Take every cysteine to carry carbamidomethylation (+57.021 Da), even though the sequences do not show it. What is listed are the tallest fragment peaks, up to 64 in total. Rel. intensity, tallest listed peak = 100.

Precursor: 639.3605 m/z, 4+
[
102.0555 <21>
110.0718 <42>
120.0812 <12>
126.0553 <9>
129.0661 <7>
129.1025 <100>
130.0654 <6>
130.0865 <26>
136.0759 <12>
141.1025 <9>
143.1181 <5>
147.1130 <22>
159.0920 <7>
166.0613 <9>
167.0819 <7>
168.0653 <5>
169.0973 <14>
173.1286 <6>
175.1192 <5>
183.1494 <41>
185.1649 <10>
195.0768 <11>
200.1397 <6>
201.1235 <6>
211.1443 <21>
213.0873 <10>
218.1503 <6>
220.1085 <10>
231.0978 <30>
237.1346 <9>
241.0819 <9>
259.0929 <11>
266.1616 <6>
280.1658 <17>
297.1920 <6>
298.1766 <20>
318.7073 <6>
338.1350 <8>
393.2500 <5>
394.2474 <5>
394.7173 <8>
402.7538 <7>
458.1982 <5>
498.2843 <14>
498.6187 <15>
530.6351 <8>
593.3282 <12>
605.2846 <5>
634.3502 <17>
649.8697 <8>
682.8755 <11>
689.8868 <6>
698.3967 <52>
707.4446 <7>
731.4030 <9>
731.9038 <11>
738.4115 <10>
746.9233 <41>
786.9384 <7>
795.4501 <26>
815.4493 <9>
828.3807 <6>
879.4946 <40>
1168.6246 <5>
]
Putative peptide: EEPLSLKPAPPPISGPGYRPRPAK
Certainty: probable, 90%
Modified residues: none | Elemental formula: C117H188N32O32 | Precursor mass error: +2.4 ppm | Bond coverage: 9 of 23 | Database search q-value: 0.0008 | Source protein: Fibrinogen beta chain (FGB, F6PH38) | Protein's organism: Equus caballus | Neutral mass: 2553.413 Da
Assignments:
ion	m/z
a1	102.0555
y1-H2O	129.1025
y1-NH3	130.0865
immonium Y	136.0759
int(PA-CO)	141.1025
y1	147.1130
int(PA)	169.0973
int(PL-CO)	183.1494
y2-H2O	200.1397
y2-NH3	201.1235
int(PL)	211.1443
y2	218.1503
a2	231.0978
b2-H2O	241.0819
b2	259.0929
y3-H2O	297.1920
y3-NH3	298.1766
b3-H2O	338.1350
int(KPAP)	394.2474
y14+++	498.2843
y14+++ M+1	498.6187
y15+++	530.6351
y11++	593.3282
y12++	649.8697
y13-NH3++	689.8868
y13++	698.3967
y14-NH3++	738.4115
y14++	746.9233
y15-NH3++	786.9384
y15++	795.4501
y17++	879.4946
y11-NH3	1168.6246

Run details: Species sampled: Equus caballus. Recorded for this sample: material: synovial fluid; extract: native (no depletion). Proteins were subjected to digestion with trypsin. Acquired on Q Exactive.